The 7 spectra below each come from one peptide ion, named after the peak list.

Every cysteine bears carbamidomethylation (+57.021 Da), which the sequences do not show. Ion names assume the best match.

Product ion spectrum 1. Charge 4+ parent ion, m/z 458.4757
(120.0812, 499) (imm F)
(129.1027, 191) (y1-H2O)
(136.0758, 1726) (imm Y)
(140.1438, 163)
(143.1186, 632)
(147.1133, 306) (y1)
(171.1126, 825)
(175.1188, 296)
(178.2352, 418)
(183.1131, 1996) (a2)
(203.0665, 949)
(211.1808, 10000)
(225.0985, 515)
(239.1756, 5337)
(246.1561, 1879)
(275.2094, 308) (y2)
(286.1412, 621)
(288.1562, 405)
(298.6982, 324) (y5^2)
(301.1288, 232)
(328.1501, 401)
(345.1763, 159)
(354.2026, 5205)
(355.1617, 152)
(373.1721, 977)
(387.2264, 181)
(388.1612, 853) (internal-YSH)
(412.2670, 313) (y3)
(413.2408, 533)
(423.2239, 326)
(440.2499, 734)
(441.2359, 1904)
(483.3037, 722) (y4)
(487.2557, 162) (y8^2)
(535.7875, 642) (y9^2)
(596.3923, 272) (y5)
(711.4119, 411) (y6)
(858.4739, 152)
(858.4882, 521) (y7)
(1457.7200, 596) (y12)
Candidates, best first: {"(-17.03)-QVYSHYPDFDLAHKK": "very high, 99%"}

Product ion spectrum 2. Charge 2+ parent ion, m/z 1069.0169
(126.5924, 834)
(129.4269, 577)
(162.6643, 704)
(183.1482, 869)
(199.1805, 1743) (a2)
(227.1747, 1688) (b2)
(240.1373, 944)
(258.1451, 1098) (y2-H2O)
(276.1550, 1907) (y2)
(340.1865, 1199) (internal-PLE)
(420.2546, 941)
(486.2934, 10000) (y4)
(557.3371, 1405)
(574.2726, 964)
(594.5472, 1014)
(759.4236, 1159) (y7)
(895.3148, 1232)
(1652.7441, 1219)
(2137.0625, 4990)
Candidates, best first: {"LLEGASFM(+15.99)DNHFTTAPLEK": "high, 90%"}

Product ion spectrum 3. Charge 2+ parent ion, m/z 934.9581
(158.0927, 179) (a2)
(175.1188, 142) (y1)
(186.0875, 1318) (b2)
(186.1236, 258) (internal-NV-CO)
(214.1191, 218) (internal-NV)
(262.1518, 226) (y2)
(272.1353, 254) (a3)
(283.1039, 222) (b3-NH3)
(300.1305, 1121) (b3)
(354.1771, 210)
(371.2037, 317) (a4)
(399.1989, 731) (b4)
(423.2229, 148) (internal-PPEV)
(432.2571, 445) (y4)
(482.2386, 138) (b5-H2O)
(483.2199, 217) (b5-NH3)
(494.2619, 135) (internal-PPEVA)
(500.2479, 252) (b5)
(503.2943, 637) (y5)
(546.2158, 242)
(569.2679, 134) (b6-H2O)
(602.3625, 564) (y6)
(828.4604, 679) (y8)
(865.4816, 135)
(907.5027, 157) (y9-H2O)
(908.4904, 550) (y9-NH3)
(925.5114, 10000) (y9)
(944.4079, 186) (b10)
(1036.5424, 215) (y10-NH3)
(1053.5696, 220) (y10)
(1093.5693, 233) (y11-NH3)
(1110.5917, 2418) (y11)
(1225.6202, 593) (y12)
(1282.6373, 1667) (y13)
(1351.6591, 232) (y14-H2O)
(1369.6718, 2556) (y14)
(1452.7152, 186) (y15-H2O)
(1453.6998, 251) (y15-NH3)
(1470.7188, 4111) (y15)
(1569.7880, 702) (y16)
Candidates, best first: {"NANVTSGDGQPPEVAGLSR": "very high, 99%"}

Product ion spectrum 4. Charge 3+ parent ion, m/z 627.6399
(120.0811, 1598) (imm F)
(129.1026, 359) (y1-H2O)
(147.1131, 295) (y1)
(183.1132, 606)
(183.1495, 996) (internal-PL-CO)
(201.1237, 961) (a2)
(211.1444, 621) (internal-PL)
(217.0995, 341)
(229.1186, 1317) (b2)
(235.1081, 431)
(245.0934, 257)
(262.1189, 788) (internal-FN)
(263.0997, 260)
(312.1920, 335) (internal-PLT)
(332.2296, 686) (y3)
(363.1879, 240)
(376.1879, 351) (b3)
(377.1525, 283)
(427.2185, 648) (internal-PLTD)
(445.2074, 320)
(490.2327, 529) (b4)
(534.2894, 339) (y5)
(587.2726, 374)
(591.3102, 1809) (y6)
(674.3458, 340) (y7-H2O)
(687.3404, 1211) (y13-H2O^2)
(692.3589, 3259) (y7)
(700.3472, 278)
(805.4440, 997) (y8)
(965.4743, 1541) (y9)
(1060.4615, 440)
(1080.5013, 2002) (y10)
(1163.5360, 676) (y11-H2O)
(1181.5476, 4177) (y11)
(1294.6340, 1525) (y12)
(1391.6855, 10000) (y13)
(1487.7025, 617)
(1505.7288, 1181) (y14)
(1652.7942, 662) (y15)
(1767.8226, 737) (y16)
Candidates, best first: {"LDFNPLTDCLTGSDGKK": "very high, 99%"}

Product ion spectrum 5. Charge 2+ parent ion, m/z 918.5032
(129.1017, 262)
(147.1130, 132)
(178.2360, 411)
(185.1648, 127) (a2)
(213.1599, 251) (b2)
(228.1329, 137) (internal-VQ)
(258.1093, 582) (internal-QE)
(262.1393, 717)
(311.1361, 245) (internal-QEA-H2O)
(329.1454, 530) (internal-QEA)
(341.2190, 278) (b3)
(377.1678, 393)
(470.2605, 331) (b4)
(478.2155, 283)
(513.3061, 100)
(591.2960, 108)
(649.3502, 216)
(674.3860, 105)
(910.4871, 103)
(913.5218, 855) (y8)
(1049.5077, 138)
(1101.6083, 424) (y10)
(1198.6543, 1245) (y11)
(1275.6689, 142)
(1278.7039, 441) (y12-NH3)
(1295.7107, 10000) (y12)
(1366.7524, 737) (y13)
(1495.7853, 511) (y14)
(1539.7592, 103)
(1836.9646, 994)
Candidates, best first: {"LVQEAPPSTPVSVLGWR": "high, 90%"}

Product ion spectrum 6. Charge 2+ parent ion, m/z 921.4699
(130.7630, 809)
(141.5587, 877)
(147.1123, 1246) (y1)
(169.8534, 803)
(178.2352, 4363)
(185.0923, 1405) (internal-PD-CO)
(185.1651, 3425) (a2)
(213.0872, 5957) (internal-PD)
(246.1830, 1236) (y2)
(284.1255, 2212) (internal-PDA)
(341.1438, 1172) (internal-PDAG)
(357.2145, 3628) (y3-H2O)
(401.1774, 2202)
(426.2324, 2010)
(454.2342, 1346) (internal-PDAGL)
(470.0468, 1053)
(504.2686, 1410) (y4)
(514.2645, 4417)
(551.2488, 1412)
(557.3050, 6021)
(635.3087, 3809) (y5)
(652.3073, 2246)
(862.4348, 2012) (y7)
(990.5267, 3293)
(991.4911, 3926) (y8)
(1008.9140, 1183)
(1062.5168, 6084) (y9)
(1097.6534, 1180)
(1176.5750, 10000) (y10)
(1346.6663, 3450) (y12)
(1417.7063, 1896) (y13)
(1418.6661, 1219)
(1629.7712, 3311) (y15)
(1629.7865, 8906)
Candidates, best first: {"VLPDAGLNAEQVMEEVK": "very high, 99%"}

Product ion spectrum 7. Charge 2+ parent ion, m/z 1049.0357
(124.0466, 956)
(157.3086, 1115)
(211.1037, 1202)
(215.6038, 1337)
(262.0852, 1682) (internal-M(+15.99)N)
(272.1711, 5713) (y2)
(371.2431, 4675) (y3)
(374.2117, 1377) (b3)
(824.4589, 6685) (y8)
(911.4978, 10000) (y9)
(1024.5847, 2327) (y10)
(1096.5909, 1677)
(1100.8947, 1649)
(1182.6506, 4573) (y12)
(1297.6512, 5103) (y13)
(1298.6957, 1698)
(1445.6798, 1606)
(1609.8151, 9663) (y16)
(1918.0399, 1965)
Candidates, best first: {"ILM(+15.99)NPSQDSALSGPLADVPR": "high, 90%"}

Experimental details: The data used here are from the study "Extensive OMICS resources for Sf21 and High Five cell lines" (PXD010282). Species listed for the study: Spodoptera frugiperda and Trichoplusia ni. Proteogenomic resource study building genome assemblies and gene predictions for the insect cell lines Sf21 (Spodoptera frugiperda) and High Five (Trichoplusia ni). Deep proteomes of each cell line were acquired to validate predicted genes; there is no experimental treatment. Digestion was done with trypsin. These are deconvoluted peaks, so an ion of higher charge, the precursor included, can appear at its 1+ m/z.